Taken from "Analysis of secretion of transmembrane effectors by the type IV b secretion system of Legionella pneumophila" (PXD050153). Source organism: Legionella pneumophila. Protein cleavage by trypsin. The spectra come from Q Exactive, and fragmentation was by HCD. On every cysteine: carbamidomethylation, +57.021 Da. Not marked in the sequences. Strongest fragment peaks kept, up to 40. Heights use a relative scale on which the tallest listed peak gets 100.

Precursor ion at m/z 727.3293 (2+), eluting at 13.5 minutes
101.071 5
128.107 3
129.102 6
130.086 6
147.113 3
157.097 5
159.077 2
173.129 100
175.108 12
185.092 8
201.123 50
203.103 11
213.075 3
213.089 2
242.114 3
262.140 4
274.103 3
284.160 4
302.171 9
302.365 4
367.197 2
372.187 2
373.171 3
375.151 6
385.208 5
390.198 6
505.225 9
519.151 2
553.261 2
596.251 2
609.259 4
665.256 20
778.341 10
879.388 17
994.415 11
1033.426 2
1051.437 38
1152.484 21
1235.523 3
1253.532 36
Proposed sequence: TVTTGDTLCDQDK
Certainty: firm, 99%
Modified residues: only the fixed ones
Theoretical neutral mass: 1452.6402 Da
Share of listed intensity explained: 93%
Source protein: Elongation factor G (fusA, Q5ZYP6)
Location: 386-398
Precursor neutral mass: 1452.644 Da
Fragment annotation: 101.071 is Q immonium, 129.102 is y1-H2O, 130.086 is y1-NH3, 147.113 is y1, 159.077 is internal TG, 173.129 is a2, 175.108 is internal TT-CO, 185.092 is internal TT-H2O, 201.123 is b2, 203.103 is internal TT, 262.140 is y2, 274.103 is internal TGD, 284.160 is b3-H2O, 302.171 is b3, 372.187 is y3-H2O, 373.171 is y3-NH3, 375.151 is internal TTGD, 385.208 is b4-H2O, 390.198 is y3, 505.225 is y4, 519.151 is internal CDQD, 665.256 is y5, 778.341 is y6, 879.388 is y7, 994.415 is y8, 1033.426 is y9-H2O, 1051.437 is y9, 1152.484 is y10, 1235.523 is y11-H2O, 1253.532 is y11